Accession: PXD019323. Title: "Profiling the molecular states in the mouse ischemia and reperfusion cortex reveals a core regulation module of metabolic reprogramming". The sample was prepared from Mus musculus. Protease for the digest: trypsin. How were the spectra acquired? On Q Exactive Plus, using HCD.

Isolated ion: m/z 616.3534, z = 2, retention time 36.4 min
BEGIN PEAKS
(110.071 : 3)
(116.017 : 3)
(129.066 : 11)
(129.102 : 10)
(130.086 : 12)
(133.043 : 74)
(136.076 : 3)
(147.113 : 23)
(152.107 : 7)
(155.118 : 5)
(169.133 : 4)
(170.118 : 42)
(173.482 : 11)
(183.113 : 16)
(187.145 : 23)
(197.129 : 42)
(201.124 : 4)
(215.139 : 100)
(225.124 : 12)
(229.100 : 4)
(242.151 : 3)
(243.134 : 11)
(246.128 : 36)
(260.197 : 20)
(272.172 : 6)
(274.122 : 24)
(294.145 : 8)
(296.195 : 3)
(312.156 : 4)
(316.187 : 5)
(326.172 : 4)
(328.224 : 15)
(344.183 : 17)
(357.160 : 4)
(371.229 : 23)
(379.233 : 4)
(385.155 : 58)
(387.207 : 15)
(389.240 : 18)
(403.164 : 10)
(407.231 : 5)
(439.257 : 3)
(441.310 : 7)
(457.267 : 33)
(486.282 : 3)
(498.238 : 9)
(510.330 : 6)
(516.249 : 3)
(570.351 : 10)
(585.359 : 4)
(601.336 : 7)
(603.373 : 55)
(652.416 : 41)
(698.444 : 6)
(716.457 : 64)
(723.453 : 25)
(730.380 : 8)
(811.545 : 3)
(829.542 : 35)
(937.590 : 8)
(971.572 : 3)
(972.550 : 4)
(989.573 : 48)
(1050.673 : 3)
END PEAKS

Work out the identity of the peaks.
147.113 -> y1 +K, 260.197 -> y2 +L, 389.240 -> y3 +E, 603.373 -> y4 +K[hydroxyisobutyryl], 716.457 -> y5 +L, 829.542 -> y6 +L, 989.573 -> y7 +C[Carbamidomethyl], 243.134 -> b2 +EI, 403.164 -> b3 +C[Carbamidomethyl], 516.249 -> b4 +L, 129.102 -> y1-18, 130.086 -> y1-17, 371.229 -> y3-18, 585.359 -> y4-18, 698.444 -> y5-18, 972.550 -> y7-17, 486.282 -> y7-18^2, 225.124 -> b2-18, 385.155 -> b3-18, 498.238 -> b4-18, 215.139 -> a2, 246.128 -> internal-IC[Carbamidomethyl]-28, 274.122 -> internal-IC[Carbamidomethyl], 316.187 -> internal-K[hydroxyisobutyryl]E-28, 326.172 -> internal-K[hydroxyisobutyryl]E-18, 328.224 -> internal-LK[hydroxyisobutyryl], 344.183 -> internal-K[hydroxyisobutyryl]E, 387.207 -> internal-IC[Carbamidomethyl]L, 439.257 -> internal-LK[hydroxyisobutyryl]E-18, 441.310 -> internal-LLK[hydroxyisobutyryl], 457.267 -> internal-LK[hydroxyisobutyryl]E, 570.351 -> internal-LLK[hydroxyisobutyryl]E, 601.336 -> internal-C[Carbamidomethyl]LLK[hydroxyisobutyryl], 133.043 -> imm. C(cam)

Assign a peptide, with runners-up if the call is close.
EIC[Carbamidomethyl]LLK[hydroxyisobutyryl]ELK
Est. probability: 90%

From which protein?
Cyclin-dependent kinase 5 (Cdk5, P49615), residues 51 to 59.